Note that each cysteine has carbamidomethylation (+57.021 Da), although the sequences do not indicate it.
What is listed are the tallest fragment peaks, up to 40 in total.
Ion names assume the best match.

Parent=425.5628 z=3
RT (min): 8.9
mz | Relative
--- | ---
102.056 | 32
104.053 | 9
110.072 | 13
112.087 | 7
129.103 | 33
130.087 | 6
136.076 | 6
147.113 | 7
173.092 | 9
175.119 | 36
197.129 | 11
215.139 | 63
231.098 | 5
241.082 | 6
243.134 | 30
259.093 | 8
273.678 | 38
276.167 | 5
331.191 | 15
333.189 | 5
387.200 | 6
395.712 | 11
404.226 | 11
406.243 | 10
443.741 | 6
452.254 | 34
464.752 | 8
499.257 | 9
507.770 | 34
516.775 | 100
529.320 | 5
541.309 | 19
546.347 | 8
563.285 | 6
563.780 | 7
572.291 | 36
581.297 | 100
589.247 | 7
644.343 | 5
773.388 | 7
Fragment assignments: 102.056 -> immonium E, 112.087 -> immonium R-NH3, 175.119 -> y1, 215.139 -> a2, 231.098 -> int. EE-CO, 241.082 -> int. EE-H2O, 243.134 -> b2, 259.093 -> int. EE, 273.678 -> y4++, 331.191 -> y5++, 387.200 -> y6-NH3++, 395.712 -> y6++, 443.741 -> y7-NH3++, 452.254 -> y7++, 507.770 -> y8-H2O++, 516.775 -> y8++, 529.320 -> y4-NH3, 546.347 -> y4, 572.291 -> y9-H2O++, 581.297 -> y9++, 644.343 -> y5-NH3, 773.388 -> y6-NH3
First choice: LEELEDSKRR, 99%
PTMs: none
Molecular formula: C52H91N17O20
Precursor error: +3.1 ppm
Matched intensity: 77%
Bond coverage: 7 of 9
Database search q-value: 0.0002
Neutral mass: 1273.667 Da

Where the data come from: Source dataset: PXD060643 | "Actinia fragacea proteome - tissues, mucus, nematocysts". Source organism: Actinia fragacea. Proteolytic enzyme: trypsin. Spectra from Q Exactive HF, fragmentation method HCD.